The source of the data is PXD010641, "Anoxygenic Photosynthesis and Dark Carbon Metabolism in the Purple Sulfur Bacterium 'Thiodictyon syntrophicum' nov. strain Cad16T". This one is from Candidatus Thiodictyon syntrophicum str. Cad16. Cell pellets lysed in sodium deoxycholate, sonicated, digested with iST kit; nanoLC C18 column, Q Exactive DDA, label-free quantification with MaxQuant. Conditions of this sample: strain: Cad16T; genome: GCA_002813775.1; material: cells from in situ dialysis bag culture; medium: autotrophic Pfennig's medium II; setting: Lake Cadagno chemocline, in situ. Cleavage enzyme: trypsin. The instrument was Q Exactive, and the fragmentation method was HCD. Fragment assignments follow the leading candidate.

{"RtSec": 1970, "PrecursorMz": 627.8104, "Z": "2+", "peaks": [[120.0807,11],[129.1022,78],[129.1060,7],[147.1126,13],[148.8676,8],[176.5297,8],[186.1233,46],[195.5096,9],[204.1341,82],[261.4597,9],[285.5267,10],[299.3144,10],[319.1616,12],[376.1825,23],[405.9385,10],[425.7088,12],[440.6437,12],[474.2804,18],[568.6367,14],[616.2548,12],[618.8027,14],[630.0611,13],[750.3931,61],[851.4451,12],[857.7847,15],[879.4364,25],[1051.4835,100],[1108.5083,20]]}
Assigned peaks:
mz,ion
120.0807,immonium F
129.1022,y1-H2O
147.1126,y1
186.1233,y2-H2O
204.1341,y2
319.1616,y3
376.1825,y4
474.2804,b4
616.2548,y6-H2O
618.8027,p-H2O^2
750.3931,b6
851.4451,a7
879.4364,b7
1051.4835,b9
1108.5083,b10
Ranked matches:
#1 RVFAFEEGDGK, probability 99%
Mods: none
Elemental formula: C56H83N15O18
Matched intensity: 79%
Cleavages seen: 6 of 10
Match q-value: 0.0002
Protein match: Pyruvate, phosphate dikinase (THSYN_04510, A0A2K8U4G1)
Position in protein: 8-18
Taxon: Candidatus Thiodictyon
Observed mass: 1253.606 Da